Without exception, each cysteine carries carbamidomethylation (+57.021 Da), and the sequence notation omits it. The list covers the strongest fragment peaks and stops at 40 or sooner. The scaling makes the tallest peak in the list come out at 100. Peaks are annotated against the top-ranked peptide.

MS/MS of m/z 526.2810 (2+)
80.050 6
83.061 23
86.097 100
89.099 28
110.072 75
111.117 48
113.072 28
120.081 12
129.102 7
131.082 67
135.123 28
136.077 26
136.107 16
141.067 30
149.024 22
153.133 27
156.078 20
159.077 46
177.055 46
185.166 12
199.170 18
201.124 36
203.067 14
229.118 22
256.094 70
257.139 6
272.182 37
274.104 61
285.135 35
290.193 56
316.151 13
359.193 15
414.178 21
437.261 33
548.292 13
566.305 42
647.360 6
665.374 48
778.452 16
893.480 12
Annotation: 153.133 [y1 +K(+6)] | 290.193 [y2 +H] | 437.261 [y3 +F] | 566.305 [y4 +E] | 665.374 [y5 +V] | 778.452 [y6 +L] | 893.480 [y7 +D] | 159.077 [b2 +AS] | 274.104 [b3 +D] | 135.123 [y1-18] | 136.107 [y1-17] | 272.182 [y2-18] | 548.292 [y4-18] | 647.360 [y5-18] | 141.067 [b2-18] | 256.094 [b3-18] | 131.082 [a2] | 201.124 [int DL-28] | 203.067 [int SD] | 229.118 [int DL] | 257.139 [int FH-28] | 285.135 [int FH] | 316.151 [int SDL] | 414.178 [int EFH] | 86.097 [imm(L/I)] | 110.072 [imm(H)] | 120.081 [imm(F)]
Possible identities:
1) ASDLVEFHK(+6) | 0.99
Chemical formula: C41[13C]6H72N12O15; Calculated monoisotopic mass: 1050.5441 Da; Explained intensity: 76%; Source protein: Ectonucleotide pyrophosphatase/phosphodiesterase family member 7 (Enpp7, Q3TIW9); Residues: 253-261; Organism: Mus musculus; Precursor neutral mass: 1050.547 Da

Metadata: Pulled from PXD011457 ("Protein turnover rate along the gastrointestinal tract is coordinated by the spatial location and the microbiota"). This one is from Mus musculus. Enzyme used for proteolysis: trypsin. For these spectra the fragmentation method was HCD.